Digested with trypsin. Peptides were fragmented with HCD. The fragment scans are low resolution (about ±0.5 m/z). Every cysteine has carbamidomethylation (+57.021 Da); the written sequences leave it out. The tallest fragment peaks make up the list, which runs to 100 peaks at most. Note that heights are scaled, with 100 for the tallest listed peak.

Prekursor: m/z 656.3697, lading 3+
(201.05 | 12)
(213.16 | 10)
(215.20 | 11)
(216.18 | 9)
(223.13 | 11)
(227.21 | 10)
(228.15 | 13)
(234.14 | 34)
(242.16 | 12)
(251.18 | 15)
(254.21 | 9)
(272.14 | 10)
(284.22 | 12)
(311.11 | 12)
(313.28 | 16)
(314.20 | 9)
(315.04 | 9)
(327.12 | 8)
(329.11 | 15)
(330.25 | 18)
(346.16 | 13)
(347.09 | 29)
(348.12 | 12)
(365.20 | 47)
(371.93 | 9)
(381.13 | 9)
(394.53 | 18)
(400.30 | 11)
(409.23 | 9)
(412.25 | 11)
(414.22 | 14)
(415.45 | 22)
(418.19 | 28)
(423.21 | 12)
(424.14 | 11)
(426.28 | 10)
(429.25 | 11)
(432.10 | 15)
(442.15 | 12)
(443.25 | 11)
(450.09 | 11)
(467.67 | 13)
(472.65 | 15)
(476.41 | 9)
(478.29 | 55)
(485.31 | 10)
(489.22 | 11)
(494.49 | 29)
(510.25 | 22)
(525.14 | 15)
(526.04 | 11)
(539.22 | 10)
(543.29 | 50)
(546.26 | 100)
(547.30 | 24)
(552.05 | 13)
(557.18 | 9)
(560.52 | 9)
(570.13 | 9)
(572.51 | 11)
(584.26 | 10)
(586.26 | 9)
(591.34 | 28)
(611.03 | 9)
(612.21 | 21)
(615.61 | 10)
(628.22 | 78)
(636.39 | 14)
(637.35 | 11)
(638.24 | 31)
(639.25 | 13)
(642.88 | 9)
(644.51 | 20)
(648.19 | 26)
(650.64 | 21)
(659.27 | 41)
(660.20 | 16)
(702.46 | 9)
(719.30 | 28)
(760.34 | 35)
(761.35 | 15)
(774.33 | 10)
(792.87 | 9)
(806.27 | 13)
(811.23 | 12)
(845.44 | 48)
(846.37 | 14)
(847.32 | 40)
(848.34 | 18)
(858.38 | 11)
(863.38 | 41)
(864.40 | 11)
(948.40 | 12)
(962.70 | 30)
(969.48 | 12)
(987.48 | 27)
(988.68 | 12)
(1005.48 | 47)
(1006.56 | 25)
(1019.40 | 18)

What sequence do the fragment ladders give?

For precursor m/z 656.3697 and charge 3+: neutral mass 1966.087 Da.

The y series goes from the C-terminus, and its starting value is water plus a proton (19.018):
y2 234.14: +215.12 = possibly K/Q + S, or N + T
y4 418.19: +184.05 = possibly A + L/I, or P + S
y5 489.22: +71.03 = A
y6 546.26: +57.04 = G
y7 659.27: +113.01 = L/I
y8 760.34: +101.07 = T
y9 847.32: +86.98 = S
y10 948.40: +101.08 = T
y11 1005.48: +57.08 = G
Final y -> MH+: 961.61 = a stretch of undetermined residues

b ladder (N-terminus first), start = proton (1.007):
b2 228.15: +227.14 = possibly A + R, or K/Q + V, or L/I + N
b3 365.20: +137.05 = H
b4 478.29: +113.09 = L/I
b5 591.34: +113.05 = L/I
b6 648.19: +56.85 = G
b7 719.30: +71.11 = A
b8 806.27: +86.97 = S
b9 863.38: +57.11 = G
b10 962.70: +99.32 = V
b11 1019.40: +56.70 = G

That gives [227.14]HLLGASGVGTSTLGA[184.05][215.12]; these steps do not settle the rest. L stands for leucine or isoleucine, which have the same mass.

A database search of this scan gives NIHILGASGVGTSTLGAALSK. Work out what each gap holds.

The gap of 227.14 is NI, calculated 227.127.
The gap of 184.05 is AL, calculated 184.121.
The gap of 215.12 is SK, calculated 215.127.
Peptide mass: 1966.085 Da (calculated).

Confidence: almost certain, 99%
Labelled peaks: 228.15 = b2, 234.14 = y2, 347.09 = y3 or b3-H2O, 365.20 = b3, 418.19 = y4, 478.29 = b4, 489.22 = y5, 510.25 = b11++, 546.26 = y6, 547.30 = y6 iso1, 591.34 = b5, 648.19 = b6, 659.27 = y7, 719.30 = b7, 760.34 = y8, 761.35 = y8 iso1, 806.27 = b8, 845.44 = b9-H2O, 846.37 = b9-H2O iso1, 847.32 = y9, 848.34 = y9 iso1, 863.38 = b9, 864.40 = b9 iso1, 948.40 = y10, 962.70 = b10, 1005.48 = y11, 1006.56 = y11 iso1, 1019.40 = b11